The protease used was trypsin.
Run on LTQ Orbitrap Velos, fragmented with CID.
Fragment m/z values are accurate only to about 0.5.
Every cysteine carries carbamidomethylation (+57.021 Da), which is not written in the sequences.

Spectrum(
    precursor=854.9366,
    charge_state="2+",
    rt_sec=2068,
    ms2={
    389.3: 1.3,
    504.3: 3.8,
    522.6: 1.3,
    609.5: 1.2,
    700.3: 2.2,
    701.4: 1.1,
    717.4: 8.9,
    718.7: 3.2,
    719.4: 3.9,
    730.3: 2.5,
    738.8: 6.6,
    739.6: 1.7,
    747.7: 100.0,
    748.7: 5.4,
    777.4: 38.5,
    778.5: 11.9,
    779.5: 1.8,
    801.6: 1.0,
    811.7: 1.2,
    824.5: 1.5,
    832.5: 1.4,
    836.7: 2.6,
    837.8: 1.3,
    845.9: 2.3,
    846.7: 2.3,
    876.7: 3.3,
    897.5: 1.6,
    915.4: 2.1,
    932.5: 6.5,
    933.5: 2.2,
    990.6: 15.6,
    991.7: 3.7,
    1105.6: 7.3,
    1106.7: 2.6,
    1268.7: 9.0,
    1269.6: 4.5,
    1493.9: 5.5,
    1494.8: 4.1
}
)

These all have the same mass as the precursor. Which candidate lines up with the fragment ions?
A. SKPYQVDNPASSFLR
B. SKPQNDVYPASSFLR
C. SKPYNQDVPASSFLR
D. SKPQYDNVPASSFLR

D; SKPQYDNVPASSFLR. The b and y ions that match come to 9 for A, 9 for B, 11 for C and 13 for D.

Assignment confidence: 99%
Fragment ions: 777.4: y7, 876.7: y8, 990.6: y9, 1105.6: y10, 1268.7: y11, 1493.9: y13, 747.7: y13^2, 719.4: b6, 932.5: b8, 504.3: y4-18, 915.4: b8-17, 845.9: parent-18^2, 778.5: y7 M+1, 933.5: b8 M+1, 991.7: y9 M+1, 1106.7: y10 M+1, 1269.6: y11 M+1, 1494.8: y13 M+1